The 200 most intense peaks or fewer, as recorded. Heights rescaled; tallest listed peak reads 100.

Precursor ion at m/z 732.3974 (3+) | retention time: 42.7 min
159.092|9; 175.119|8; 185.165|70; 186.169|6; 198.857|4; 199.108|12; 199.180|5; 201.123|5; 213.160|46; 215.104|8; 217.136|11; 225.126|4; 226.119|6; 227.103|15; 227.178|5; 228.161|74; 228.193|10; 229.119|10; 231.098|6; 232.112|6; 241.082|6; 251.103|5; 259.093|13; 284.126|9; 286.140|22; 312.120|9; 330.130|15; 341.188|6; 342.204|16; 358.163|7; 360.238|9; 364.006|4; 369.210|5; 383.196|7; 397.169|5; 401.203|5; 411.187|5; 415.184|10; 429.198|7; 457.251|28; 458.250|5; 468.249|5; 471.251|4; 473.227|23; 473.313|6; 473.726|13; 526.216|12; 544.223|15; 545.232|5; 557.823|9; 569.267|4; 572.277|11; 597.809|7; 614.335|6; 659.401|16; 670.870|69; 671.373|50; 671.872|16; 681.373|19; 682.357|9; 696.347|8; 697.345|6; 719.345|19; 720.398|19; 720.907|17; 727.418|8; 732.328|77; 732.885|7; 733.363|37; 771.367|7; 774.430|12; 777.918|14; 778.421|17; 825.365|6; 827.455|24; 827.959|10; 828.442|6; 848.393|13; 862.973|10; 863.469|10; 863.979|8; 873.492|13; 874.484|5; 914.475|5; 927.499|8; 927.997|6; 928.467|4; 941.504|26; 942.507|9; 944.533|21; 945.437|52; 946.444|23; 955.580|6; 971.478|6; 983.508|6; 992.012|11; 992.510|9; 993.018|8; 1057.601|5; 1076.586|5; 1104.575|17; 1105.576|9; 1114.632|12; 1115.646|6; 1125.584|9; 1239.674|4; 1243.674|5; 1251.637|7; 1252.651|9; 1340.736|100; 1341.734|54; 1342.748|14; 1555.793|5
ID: LVEEAVDVPEGLAVDWIGRK
Assignment confidence: very high, 99%
Modifications: none
Molecular formula: C99H159N25O31
Error: +3.2 ppm
Intensity explained: 55%
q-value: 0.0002
Protein match: Pro-epidermal growth factor (EGF, F7B762)
Protein positions: 549-568
Neutral mass: 2194.170 Da
Stretches of unproven order: L1-V2, G18-K20
Annotation: y12 at 1340.736 | a2 at 185.165 | y12 2+ at 670.870 | y12 isotope at 1341.734 | y12 2+ isotope at 671.373 | b2 at 213.160 | y15 2+ at 827.455 | int AVD at 286.140 | y8 at 944.533 | y13 2+ at 720.398 | y14 2+ isotope at 778.421 | y5 at 659.401 | y12 2+ 2nd isotope at 671.872 | b3 at 342.204 | int EEA at 330.130 | int PE at 227.103 | y14 2+ at 777.918 | y12 2nd isotope at 1342.748 | y7 at 873.492 | int EE at 259.093 | y6 at 774.430 | y10 at 1114.632 | int PE-CO at 199.108 | y18 2+ at 992.012 | int EAVD at 415.184 | y15 2+ isotope at 827.959 | y16 2+ at 862.973 | y16 2+ isotope at 863.469 | int VE at 229.119 | y3 at 360.238 | imm. W at 159.092 | y18 2+ isotope at 992.510 | b12 isotope at 1252.651 | int EEA-H2O at 312.120 | y10 2+ at 557.823 | int PEG at 284.126 | y16 2+ 2nd isotope at 863.979 | y17 2+ at 927.499 | y18 2+ 2nd isotope at 993.018 | int VD at 215.104 | int VEE at 358.163 | int VPEG at 383.196 | int VEEA at 429.198 | b12 at 1251.637 | y17 2+ isotope at 927.997 | y4 at 473.313 | a2 isotope at 186.169 | int EE-CO at 231.098 | y18-NH3 2+ at 983.508 | int EE-H2O at 241.082 | int PEGLA at 468.249 | int VE-CO at 201.123 | y11 at 1243.674 | y9 at 1057.601 | b4 at 471.251

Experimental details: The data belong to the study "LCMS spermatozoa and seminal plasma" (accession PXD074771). Sample source (organism): Equus caballus. Ejaculates separated into seminal plasma and sperm pellet; proteins digested and analysed by Vanquish nanoLC with Orbitrap Exploris 240 in DDA mode; Sequest HT search against horse UniProt proteome, 1% FDR. Conditions of this sample: material: seminal plasma. Proteolysis was carried out with trypsin. The fragmentation method was HCD.